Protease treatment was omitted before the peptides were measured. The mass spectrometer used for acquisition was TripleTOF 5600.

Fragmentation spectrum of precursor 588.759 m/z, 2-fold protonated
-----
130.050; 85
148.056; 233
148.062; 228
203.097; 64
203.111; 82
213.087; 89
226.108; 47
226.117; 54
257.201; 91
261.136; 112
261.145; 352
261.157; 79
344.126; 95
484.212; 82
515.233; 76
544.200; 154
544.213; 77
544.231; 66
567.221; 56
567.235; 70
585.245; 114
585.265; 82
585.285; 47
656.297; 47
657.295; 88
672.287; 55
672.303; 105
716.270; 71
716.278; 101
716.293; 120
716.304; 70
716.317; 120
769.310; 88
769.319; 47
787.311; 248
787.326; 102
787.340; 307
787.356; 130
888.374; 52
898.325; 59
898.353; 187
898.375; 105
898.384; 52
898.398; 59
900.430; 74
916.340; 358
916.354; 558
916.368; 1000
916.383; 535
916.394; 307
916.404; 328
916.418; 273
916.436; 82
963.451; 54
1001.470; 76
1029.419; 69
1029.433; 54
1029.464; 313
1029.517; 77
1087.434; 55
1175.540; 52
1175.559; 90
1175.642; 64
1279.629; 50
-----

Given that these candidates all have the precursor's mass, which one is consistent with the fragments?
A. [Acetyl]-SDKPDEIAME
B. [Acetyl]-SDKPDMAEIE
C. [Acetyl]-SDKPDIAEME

B

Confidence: 99%
Ion assignments:
148.062: y1+
261.145: y2+
130.050: b1+
585.245: b5+
716.293: b6+
787.326: b7+
916.368: b8+
1029.464: b9+
515.233: b9++
567.235: b5-H2O+
769.319: b7-H2O+
898.353: b8-H2O+
888.374: a8+
1001.470: a9+
344.126: int. PDM
544.213: int. PDMAE
657.295: int. PDMAEI